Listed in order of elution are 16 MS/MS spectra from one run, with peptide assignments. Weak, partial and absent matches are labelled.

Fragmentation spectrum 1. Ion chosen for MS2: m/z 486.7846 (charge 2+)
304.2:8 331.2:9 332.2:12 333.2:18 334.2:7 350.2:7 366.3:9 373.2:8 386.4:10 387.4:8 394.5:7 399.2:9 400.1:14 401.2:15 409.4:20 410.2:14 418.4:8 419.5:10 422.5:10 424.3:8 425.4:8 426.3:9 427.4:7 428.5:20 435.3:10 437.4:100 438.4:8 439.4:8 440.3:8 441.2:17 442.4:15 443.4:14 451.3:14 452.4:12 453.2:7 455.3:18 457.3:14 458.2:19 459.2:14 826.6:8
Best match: no confident match

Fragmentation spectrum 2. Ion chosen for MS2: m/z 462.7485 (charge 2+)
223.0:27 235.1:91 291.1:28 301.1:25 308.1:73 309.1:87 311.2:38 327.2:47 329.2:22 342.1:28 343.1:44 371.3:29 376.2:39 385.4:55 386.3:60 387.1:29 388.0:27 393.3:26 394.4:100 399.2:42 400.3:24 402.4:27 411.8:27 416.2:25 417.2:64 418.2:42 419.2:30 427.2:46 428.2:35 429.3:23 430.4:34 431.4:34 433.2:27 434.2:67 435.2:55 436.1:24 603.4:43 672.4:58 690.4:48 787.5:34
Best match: HPSLLSDR - 80% or something else - 20%
Explained peaks:
ion	m/z
y7 2+	394.4
b2	235.1
y6	690.4
y5	603.4
y7	787.5

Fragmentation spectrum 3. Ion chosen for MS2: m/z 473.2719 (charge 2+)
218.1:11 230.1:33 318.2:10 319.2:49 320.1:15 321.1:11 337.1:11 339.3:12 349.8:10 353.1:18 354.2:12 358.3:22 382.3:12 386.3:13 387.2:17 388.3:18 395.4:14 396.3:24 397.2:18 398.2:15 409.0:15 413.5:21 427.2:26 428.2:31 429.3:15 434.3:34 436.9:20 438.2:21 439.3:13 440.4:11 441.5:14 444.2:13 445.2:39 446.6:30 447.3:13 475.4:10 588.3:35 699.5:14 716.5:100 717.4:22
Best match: TQQISGLAK - 85% or something else - 15%
Explained peaks:
ion	m/z
y7	716.5
y6	588.3
b2	230.1
y7 isotope	717.4
b3	358.3
y4	388.3
y2	218.1
y5	475.4

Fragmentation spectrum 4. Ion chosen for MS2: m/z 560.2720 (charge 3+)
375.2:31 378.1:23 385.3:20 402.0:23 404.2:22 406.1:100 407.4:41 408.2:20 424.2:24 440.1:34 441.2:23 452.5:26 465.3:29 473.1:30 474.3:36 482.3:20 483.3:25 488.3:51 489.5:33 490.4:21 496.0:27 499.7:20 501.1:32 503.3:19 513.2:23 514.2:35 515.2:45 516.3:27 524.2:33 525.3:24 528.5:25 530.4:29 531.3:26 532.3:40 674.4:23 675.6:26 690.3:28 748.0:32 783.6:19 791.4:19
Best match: IAERQDEYDALEAR - 45% or something else - 55%
Explained peaks:
ion	m/z
y4	488.3
y12 2+	748.0
y3	375.2
y6	674.4
b8 2+	503.3
y13 2+	783.6

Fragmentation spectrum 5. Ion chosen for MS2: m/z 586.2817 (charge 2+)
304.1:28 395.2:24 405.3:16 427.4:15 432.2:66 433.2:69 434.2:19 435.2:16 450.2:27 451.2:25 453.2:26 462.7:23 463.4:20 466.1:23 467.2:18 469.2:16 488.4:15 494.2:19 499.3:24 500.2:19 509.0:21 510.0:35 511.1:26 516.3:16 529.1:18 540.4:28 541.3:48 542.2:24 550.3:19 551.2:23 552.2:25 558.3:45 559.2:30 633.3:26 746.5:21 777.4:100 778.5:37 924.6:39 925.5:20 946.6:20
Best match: no peptide assigned

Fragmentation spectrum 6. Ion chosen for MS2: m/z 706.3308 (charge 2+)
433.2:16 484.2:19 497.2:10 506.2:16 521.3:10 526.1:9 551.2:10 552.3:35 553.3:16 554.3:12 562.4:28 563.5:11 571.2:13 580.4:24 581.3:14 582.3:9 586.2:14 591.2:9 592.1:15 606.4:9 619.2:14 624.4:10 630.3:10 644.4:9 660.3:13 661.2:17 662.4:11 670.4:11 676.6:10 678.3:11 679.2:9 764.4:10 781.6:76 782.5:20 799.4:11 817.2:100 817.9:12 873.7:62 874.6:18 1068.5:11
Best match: ETLGSC[Carbamidomethyl]ALFEER - 80% or something else - 20%
Explained peaks:
ion	m/z
y4-H2O	562.4
y4	580.4
y3	433.2
y4-H2O isotope	563.5
y9	1068.5
y6	764.4
b6-H2O	630.3

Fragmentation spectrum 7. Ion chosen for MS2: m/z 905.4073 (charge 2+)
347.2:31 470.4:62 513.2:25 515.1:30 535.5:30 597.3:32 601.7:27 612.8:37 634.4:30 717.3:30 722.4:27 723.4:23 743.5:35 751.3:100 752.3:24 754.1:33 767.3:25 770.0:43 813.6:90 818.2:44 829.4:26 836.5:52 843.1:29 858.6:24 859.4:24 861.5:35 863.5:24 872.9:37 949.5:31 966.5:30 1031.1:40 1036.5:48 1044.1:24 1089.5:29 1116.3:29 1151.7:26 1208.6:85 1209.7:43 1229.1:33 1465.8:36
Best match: LAC[Carbamidomethyl]ADAGDSLDDANFVR - 99%
Explained peaks:
ion	m/z
y15 2+	813.6
y11	1208.6
y7	836.5
y9	1036.5
y11 isotope	1209.7
y14	1465.8
b9	861.5
y8	949.5
y4	535.5
b11	1089.5
y10	1151.7
b5-H2O	513.2

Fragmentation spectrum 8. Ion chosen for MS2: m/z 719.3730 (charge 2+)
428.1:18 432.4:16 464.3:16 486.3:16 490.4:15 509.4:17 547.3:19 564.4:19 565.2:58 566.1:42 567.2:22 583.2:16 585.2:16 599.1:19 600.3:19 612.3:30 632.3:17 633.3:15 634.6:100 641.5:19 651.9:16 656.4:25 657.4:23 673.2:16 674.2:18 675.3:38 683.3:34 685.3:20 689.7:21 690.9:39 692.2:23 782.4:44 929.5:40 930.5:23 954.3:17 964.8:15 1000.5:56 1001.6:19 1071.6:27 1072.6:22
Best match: LGPVAAFGYEAGASK - 90%
Explained peaks:
ion	m/z
y13 2+	634.6
y10	1000.5
y8	782.4
y9	929.5
y11	1071.6
b7	656.4
y9 isotope	930.5
y11 isotope	1072.6
y10 isotope	1001.6
b6	509.4

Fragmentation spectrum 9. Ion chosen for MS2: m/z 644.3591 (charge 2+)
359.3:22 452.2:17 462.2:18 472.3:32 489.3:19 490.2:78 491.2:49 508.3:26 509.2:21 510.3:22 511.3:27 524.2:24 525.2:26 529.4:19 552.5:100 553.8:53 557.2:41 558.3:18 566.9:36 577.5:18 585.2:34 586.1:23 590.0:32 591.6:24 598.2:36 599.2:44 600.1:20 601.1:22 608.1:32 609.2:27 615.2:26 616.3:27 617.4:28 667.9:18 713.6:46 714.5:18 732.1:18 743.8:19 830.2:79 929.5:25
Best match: AIC[Carbamidomethyl]TEAGLLALR - 45% or something else - 55%
Explained peaks:
ion	m/z
y10 2+	552.5
y7	713.6
b5-H2O	557.2
y5	585.2
y4	472.3
b9	929.5
y3	359.3
b5-H2O isotope	558.3
y7 isotope	714.5

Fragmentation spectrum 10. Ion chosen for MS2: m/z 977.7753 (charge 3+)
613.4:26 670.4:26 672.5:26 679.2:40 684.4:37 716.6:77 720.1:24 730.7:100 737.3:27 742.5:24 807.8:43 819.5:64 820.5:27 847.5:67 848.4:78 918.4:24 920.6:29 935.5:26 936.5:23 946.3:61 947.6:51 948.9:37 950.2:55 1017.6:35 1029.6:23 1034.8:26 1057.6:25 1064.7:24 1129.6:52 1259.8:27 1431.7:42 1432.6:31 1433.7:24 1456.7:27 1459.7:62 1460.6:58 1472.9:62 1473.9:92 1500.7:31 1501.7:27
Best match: no reliable match

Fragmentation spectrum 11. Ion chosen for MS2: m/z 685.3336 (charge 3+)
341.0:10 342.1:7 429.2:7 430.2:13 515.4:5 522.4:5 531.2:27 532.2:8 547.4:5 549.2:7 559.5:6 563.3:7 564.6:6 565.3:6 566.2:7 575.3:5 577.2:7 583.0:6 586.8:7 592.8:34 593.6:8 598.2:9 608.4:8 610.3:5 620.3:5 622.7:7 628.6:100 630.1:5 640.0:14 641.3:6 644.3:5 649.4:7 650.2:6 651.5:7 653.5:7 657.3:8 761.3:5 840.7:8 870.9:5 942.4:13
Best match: not identified

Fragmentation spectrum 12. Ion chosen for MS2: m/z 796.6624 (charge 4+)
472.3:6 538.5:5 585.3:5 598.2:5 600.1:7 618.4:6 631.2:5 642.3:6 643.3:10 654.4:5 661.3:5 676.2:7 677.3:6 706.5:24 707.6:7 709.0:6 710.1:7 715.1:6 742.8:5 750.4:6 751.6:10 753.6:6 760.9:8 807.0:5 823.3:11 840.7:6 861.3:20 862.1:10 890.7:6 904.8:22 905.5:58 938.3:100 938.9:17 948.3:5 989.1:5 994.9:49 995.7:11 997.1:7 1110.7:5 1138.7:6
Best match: no confident match

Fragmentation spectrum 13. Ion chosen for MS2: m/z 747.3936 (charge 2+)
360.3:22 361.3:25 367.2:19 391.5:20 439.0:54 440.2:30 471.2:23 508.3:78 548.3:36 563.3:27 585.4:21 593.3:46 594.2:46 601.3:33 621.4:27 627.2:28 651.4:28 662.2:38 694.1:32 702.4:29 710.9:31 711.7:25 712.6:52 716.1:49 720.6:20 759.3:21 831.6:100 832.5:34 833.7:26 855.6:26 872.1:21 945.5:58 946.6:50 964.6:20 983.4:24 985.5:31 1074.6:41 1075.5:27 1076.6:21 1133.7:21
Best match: unassigned

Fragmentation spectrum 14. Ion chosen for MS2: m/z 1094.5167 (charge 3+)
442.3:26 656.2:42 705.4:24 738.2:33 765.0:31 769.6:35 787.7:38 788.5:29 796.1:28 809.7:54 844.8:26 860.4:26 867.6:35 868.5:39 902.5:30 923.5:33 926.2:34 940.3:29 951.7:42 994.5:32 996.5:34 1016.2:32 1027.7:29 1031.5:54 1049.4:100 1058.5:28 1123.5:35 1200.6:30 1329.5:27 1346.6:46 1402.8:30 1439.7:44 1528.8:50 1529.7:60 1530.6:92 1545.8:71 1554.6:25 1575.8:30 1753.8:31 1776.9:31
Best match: no confident match

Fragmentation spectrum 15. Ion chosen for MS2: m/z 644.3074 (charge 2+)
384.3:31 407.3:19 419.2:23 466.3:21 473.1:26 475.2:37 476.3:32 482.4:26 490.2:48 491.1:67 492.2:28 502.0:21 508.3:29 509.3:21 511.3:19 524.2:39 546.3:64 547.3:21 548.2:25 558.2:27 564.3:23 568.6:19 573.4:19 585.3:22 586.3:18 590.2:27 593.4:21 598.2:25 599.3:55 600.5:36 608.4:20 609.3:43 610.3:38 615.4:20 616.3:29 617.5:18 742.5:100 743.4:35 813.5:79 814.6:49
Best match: not identified

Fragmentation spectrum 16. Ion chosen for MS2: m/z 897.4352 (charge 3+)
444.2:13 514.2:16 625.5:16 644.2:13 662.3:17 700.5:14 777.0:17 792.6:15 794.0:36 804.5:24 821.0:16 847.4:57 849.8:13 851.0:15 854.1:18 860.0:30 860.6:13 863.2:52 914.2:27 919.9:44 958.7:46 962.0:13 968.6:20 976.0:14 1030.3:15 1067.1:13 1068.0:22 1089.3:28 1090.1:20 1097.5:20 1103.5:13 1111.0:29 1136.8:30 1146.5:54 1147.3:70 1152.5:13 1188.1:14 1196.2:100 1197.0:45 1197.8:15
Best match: no confident match

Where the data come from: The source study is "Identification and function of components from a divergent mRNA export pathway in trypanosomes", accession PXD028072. In terms of species, the sample is from Trypanosoma cruzi Dm28c. The sample: strain: Dm28c; genotype: wild type. The proteins underwent trypsin digestion. Instrument: LTQ Orbitrap XL ETD. MS2 resolution: low (0.5 m/z tolerance).